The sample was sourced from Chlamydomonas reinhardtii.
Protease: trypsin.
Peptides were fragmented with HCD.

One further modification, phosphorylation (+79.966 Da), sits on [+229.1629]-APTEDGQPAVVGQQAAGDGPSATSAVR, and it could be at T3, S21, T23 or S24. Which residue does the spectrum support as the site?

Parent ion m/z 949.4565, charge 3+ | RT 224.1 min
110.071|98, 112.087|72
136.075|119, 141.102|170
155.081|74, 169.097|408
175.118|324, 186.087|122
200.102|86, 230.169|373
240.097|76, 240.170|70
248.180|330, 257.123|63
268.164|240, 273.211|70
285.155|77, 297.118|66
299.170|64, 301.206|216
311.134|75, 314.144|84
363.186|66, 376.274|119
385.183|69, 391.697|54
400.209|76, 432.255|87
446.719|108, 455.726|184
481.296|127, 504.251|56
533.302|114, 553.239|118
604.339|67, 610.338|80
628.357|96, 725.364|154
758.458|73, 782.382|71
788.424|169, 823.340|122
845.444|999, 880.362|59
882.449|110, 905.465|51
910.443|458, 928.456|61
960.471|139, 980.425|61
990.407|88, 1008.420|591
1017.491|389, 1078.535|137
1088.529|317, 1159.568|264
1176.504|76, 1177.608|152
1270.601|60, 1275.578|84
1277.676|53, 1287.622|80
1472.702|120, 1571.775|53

The modification must be on T3, not on S21, to fit y9+ at 845.444, b7+ at 1008.420 and y11+ at 1017.491. The ion evidence from y9+ at 845.444, b7+ at 1008.420 and y11+ at 1017.491 matches a modified T3 and not a modification on T23. T3, not S24, is consistent with y9+ at 845.444, b7+ at 1008.420 and y11+ at 1017.491. Answer: T3 ([+229.1629]-APT[+79.9663]EDGQPAVVGQQAAGDGPSATSAVR).

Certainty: 0.99
Fragment matches: 112.087: imm R-NH3; 141.102: int PA-CO; 155.081: int GP; 169.097: int PA; 175.118: y1+; 186.087: int GQ; 200.102: int QA; 230.169: intact tag; 257.123: int QQ; 268.164: int PAV; 273.211: a1+; 285.155: int VGQ; 301.206: b1+; 314.144: int GQQ; 385.183: int GQQA; 432.255: y4+; 481.296: b3-H3PO4+; 533.302: y5+; 604.339: y6+; 610.338: b4-H3PO4+; 725.364: b5-H3PO4+; 782.382: b6-H3PO4+; 788.424: y8+; 823.340: b5+; 845.444: y9+; 880.362: b6+; 910.443: b7-H3PO4+; 960.471: y10+; 980.425: a7+; 990.407: b7-H2O+; 1008.420: b7+; 1017.491: y11+; 1078.535: b9-H3PO4+; 1088.529: y12+; 1159.568: y13+; 1176.504: b9+; 1177.608: b10-H3PO4+; 1270.601: y14-NH3+; 1275.578: b10+; 1287.622: y14+; 1472.702: y16+; 1571.775: y17+